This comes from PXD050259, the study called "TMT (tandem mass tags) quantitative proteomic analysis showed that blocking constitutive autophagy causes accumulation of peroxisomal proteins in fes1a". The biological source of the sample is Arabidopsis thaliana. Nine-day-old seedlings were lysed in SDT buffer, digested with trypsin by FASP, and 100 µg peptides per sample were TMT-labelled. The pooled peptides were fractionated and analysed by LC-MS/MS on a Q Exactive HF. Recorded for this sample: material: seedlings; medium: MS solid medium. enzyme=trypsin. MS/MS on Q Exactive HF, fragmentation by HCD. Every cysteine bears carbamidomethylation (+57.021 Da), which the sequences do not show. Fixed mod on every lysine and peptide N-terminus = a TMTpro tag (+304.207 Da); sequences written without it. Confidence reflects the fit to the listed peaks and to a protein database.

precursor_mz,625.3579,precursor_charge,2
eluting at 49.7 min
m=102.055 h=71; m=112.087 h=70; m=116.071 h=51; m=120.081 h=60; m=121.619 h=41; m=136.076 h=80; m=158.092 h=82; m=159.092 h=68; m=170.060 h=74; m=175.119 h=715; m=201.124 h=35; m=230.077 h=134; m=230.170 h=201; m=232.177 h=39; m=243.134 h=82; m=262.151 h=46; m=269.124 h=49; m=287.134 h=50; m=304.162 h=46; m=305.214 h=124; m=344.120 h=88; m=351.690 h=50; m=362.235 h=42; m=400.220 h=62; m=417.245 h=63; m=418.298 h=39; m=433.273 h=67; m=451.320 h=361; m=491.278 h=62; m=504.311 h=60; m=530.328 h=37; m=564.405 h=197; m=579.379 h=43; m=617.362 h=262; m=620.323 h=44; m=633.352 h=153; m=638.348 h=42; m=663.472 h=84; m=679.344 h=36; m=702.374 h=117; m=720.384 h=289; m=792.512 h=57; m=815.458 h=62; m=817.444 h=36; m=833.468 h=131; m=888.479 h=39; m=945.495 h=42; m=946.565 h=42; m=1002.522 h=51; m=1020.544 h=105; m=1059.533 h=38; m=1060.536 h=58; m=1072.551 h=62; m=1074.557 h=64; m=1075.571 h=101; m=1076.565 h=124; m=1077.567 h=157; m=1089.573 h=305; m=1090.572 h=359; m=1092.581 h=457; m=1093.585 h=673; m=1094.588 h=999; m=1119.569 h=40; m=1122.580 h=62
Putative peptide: GAAESILER (confidence 0.99)
Theoretical neutral mass: 1248.6999 Da; Precursor error: +1.1 ppm; Cleavages seen: 8 of 8; Measured neutral mass: 1248.701 Da; Residues whose order the peaks leave open: none
Identified fragments:
m=102.055 h=71 <E immonium>; m=112.087 h=70 <R-NH3 immonium>; m=116.071 h=51 <unassigned>; m=120.081 h=60 <unassigned>; m=121.619 h=41 <unassigned>; m=136.076 h=80 <unassigned>; m=158.092 h=82 <y1-NH3>; m=159.092 h=68 <unassigned>; m=170.060 h=74 <unassigned>; m=175.119 h=715 <y1>; m=201.124 h=35 <unassigned>; m=230.077 h=134 <unassigned>; m=230.170 h=201 <unassigned>; m=232.177 h=39 <unassigned>; m=243.134 h=82 <unassigned>; m=262.151 h=46 <unassigned>; m=269.124 h=49 <unassigned>; m=287.134 h=50 <y2-NH3>; m=304.162 h=46 <y2>; m=305.214 h=124 <tag ion>; m=344.120 h=88 <unassigned>; m=351.690 h=50 <unassigned>; m=362.235 h=42 <b1>; m=400.220 h=62 <y3-NH3>; m=417.245 h=63 <y3>; m=418.298 h=39 <unassigned>; m=433.273 h=67 <b2>; m=451.320 h=361 <unassigned>; m=491.278 h=62 <unassigned>; m=504.311 h=60 <b3>; m=530.328 h=37 <y4>; m=564.405 h=197 <unassigned>; m=579.379 h=43 <unassigned>; m=617.362 h=262 <y5>; m=620.323 h=44 <unassigned>; m=633.352 h=153 <b4>; m=638.348 h=42 <unassigned>; m=663.472 h=84 <unassigned>; m=679.344 h=36 <unassigned>; m=702.374 h=117 <b5-H2O>; m=720.384 h=289 <b5>; m=792.512 h=57 <unassigned>; m=815.458 h=62 <b6-H2O>; m=817.444 h=36 <y7>; m=833.468 h=131 <b6>; m=888.479 h=39 <y8>; m=945.495 h=42 <unassigned>; m=946.565 h=42 <unassigned>; m=1002.522 h=51 <unassigned>; m=1020.544 h=105 <unassigned>; m=1059.533 h=38 <unassigned>; m=1060.536 h=58 <unassigned>; m=1072.551 h=62 <unassigned>; m=1074.557 h=64 <unassigned>; m=1075.571 h=101 <unassigned>; m=1076.565 h=124 <unassigned>; m=1077.567 h=157 <unassigned>; m=1089.573 h=305 <unassigned>; m=1090.572 h=359 <unassigned>; m=1092.581 h=457 <unassigned>; m=1093.585 h=673 <unassigned>; m=1094.588 h=999 <unassigned>; m=1119.569 h=40 <unassigned>; m=1122.580 h=62 <unassigned>